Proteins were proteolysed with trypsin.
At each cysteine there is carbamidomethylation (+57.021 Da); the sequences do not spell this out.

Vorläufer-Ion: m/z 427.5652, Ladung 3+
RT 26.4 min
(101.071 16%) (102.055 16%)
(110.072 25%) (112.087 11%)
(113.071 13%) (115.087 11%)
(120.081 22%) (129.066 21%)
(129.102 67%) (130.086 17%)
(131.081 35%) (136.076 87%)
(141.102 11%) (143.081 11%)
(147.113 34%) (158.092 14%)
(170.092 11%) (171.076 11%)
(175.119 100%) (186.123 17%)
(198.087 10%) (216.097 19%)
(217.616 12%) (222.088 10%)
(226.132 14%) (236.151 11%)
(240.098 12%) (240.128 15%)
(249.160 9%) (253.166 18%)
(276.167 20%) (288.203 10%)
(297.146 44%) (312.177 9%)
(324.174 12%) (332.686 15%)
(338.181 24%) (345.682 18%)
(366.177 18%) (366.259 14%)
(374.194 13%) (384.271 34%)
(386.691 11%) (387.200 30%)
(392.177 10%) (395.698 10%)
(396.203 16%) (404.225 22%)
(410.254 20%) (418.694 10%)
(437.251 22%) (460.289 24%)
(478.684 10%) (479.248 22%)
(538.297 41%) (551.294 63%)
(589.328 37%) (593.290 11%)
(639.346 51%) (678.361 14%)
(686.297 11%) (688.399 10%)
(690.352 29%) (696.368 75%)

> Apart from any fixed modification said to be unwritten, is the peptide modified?
No, none to report.

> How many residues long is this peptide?
Its length is 11 residues.

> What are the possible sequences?
QRGHNVETALR 99%

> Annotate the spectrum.
175.119 -> y(1) +R, 288.203 -> y(2) +L, 460.289 -> y(4) +TA, 589.328 -> y(5) +E, 688.399 -> y(6) +V, 479.248 -> b(4), 240.128 -> b(4)(2+), 593.290 -> b(5) +N, 297.146 -> b(5)(2+), 158.092 -> y(1)-NH3, 324.174 -> b(3)-H2O, 101.071 -> a(1), 102.055 -> imm. E, 110.072 -> imm. H, 112.087 -> imm. R-NH3

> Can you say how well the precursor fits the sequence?
The m/z calculates to 427.5655, so the error is -0.6 ppm.